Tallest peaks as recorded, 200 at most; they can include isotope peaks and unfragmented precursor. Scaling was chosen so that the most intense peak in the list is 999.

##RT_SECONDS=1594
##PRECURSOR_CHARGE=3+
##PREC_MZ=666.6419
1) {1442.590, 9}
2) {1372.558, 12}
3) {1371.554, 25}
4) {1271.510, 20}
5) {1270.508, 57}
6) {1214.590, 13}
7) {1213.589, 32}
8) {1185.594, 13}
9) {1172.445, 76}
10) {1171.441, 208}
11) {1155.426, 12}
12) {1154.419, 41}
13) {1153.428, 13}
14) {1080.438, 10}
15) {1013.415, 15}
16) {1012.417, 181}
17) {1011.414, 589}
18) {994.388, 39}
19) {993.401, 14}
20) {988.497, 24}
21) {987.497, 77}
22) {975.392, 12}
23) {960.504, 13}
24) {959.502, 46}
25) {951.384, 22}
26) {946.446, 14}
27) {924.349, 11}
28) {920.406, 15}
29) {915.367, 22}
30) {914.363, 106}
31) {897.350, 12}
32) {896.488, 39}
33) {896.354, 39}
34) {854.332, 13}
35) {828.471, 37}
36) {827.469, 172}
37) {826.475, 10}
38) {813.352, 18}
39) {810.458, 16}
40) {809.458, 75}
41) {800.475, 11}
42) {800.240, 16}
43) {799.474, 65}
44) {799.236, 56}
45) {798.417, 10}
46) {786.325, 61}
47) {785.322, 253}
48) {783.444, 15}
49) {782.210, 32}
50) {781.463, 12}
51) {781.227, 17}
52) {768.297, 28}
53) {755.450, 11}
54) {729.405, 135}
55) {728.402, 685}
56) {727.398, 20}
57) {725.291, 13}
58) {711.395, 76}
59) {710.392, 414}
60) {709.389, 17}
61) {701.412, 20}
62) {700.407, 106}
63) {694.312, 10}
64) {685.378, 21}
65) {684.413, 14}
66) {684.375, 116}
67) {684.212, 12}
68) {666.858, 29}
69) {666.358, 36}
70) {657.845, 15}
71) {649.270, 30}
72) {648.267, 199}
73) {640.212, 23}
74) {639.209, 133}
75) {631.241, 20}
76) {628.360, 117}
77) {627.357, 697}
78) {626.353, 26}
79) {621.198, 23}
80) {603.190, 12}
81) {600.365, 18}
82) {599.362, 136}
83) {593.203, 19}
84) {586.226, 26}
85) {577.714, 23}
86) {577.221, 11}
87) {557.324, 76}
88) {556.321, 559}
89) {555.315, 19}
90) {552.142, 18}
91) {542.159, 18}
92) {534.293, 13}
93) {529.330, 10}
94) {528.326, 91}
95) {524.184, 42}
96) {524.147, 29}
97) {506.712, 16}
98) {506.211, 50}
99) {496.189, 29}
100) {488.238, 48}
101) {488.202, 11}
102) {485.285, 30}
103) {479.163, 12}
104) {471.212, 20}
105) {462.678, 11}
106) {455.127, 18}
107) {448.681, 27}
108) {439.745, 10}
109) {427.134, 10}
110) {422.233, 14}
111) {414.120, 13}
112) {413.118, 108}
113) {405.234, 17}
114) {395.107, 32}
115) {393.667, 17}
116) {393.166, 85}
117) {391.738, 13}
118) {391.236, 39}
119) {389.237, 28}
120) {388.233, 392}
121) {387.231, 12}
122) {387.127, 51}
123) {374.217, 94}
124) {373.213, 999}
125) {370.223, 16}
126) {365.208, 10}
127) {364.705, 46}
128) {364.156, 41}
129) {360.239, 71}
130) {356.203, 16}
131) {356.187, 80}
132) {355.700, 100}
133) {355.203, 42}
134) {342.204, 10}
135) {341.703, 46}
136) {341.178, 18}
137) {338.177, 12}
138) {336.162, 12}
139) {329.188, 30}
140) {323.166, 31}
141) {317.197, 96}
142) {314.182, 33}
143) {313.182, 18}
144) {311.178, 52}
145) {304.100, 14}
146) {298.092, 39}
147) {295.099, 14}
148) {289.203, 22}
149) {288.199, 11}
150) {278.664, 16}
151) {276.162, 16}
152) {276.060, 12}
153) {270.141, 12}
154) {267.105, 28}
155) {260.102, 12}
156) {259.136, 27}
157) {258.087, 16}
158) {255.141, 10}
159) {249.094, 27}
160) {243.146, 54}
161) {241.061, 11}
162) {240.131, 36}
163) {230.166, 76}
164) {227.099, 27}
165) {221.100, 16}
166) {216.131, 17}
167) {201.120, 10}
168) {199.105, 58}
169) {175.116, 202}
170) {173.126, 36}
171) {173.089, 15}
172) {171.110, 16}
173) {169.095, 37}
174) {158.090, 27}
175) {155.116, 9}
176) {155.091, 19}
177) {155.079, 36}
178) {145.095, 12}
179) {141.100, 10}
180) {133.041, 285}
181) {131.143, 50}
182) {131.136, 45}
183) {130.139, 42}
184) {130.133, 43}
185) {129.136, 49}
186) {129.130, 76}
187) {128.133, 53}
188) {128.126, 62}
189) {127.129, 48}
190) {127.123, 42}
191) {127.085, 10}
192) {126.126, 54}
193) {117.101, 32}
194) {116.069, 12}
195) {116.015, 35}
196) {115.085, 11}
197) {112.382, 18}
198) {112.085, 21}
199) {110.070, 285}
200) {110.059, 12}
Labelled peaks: 175.116 = y_1 +R, 276.162 = y_2 +T, 373.213 = y_3 +P, 488.238 = y_4 +D, 648.267 = y_5 +C[Carbamidomethyl], 785.322 = y_6 +H, 393.166 = y_6^2, 914.363 = y_7 +E, 1011.414 = y_8 +P, 506.211 = y_8^2, 1171.441 = y_9 +C[Carbamidomethyl], 586.226 = y_9^2, 1270.508 = y_10 +V, 1371.554 = y_11 +T, 1442.590 = y_12 +A, 317.197 = b_1 +[TMT6plex]-S, 388.233 = b_2 +A, 485.285 = b_3 +P, 556.321 = b_4 +A, 627.357 = b_5 +A, 728.402 = b_6 +T, 827.469 = b_7 +V, 987.497 = b_8 +C[Carbamidomethyl], 1213.589 = b_10 +PE, 813.352 = b_13^2 +HC[Carbamidomethyl]D, 158.090 = y_1-NH3, 259.136 = y_2-NH3, 355.203 = y_3-H2O, 356.187 = y_3-NH3, 471.212 = y_4-NH3, 631.241 = y_5-NH3, 768.297 = y_6-NH3, 896.354 = y_7-H2O, 448.681 = y_7-H2O^2, 993.401 = y_8-H2O, 994.388 = y_8-NH3, 1153.428 = y_9-H2O, 1154.419 = y_9-NH3, 577.221 = y_9-H2O^2, 577.714 = y_9-NH3^2, 370.223 = b_2-H2O, 710.392 = b_6-H2O, 809.458 = b_7-H2O, 289.203 = a_1, 360.239 = a_2, 528.326 = a_4, 599.362 = a_5, 700.407 = a_6, 799.474 = a_7, 959.502 = a_8, 1185.594 = a_10, 141.100 = int(AP-CO), 145.095 = int(AT-CO), 155.079 = int(AT-H2O), 169.095 = int(AP), 171.110 = int(PT-CO), 173.089 = int(AT), 173.126 = int(TV-CO), 199.105 = int(PT), 201.120 = int(TV), 227.099 = int(PE), 240.131 = int(APA), 249.094 = int(EH-H2O), 258.087 = int(C[Carbamidomethyl]P), 260.102 = int(VC[Carbamidomethyl]), 267.105 = int(EH), 276.060 = int(C[Carbamidomethyl]D), 298.092 = int(HC[Carbamidomethyl]), 341.178 = int(PAAT), 364.156 = int(PEH), 387.127 = int(C[Carbamidomethyl]PE), 413.118 = int(HC[Carbamidomethyl]D), 427.134 = int(EHC[Carbamidomethyl]), 524.184 = int(C[Carbamidomethyl]PEH), 542.159 = int(EHC[Carbamidomethyl]D), 639.209 = int(PEHC[Carbamidomethyl]D), 110.070 = imm(H), 112.085 = imm(R-NH3), 133.041 = imm(C(cam)), 230.166 = cleaved tag, 126.126 = reporter ion, 127.123 = reporter ion, 127.129 = reporter ion, 128.126 = reporter ion, 128.133 = reporter ion, 129.130 = reporter ion, 129.136 = reporter ion, 130.133 = reporter ion, 130.139 = reporter ion, 131.136 = reporter ion, 131.143 = reporter ion, 356.203 = y_3-H2O M+1, 374.217 = y_3 M+1, 389.237 = b_2 M+1, 393.667 = y_6^2 M+1, 414.120 = int(HC[Carbamidomethyl]D) M+1, 506.712 = y_8^2 M+1, 529.330 = a_4 M+1, 557.324 = b_4 M+1, 600.365 = a_5 M+1, 628.360 = b_5 M+1, 640.212 = int(PEHC[Carbamidomethyl]D) M+1, 649.270 = y_5 M+1, 701.412 = a_6 M+1, 711.395 = b_6-H2O M+1, 729.405 = b_6 M+1, 786.325 = y_6 M+1, 800.475 = a_7 M+1, 810.458 = b_7-H2O M+1, 828.471 = b_7 M+1, 897.350 = y_7-H2O M+1, 915.367 = y_7 M+1, 960.504 = a_8 M+1, 988.497 = b_8 M+1, 1012.417 = y_8 M+1, 1013.415 = y_8 M+2, 1155.426 = y_9-NH3 M+1, 1172.445 = y_9 M+1, 1214.590 = b_10 M+1, 1271.510 = y_10 M+1, 1372.558 = y_11 M+1
Suggested sequence: [TMT6plex]-SAPAATVC[Carbamidomethyl]PEHC[Carbamidomethyl]DPTR (very strong)
Modifications: a TMT 6/10/11-plex tag on the N-terminus, carbamidomethylation on C8 and carbamidomethylation on C12
Monoisotopic mass: 1996.9298 Da
Precursor mass error: -13.0 ppm
Cleavages seen: 15 of 15
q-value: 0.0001
Taxon: Mus musculus

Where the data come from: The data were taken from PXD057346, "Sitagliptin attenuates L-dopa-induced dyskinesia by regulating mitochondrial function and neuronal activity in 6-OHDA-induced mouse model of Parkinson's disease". Sample species: Mus musculus. Conditions of this sample: run type: fraction series; material: striatum; mixed conditions: vehicle + L-dopa and sitagliptin + L-dopa; fraction: fraction 01. Digestion: trypsin. Note that the data were acquired on Orbitrap Exploris 240 with HCD fragmentation.